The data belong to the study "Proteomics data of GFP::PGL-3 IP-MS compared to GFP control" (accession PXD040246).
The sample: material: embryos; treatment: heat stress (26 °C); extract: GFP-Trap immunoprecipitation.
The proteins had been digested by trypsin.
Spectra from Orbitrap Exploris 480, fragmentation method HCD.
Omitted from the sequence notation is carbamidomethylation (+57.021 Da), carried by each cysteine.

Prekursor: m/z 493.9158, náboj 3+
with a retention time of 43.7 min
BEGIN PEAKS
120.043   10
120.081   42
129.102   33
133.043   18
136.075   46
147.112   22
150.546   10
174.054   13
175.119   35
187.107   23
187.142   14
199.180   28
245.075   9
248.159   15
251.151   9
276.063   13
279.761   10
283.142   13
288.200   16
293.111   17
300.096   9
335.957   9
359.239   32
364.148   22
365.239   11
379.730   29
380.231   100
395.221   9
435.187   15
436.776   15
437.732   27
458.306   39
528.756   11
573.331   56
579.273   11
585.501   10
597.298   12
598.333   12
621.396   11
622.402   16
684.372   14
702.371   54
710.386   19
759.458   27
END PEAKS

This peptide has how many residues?
It contains 13 residues.

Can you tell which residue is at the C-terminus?
Residue: arginine (R).

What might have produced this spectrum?
YEAAETLEDVALR [99%]

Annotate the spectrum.
imm. Y at 136.08, y1 at 175.12, y2 at 288.20, b2 at 293.11, y3 at 359.24, b3 at 364.15, b4 at 435.19, y4 at 458.31, y5 at 573.33, y6-H2O at 684.37, y6 at 702.37

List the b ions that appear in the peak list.
b2, b3 and b4.

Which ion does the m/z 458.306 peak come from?
The identity of the m/z 458.306 peak is y4: the last 4 residues (VALR), charge 1+.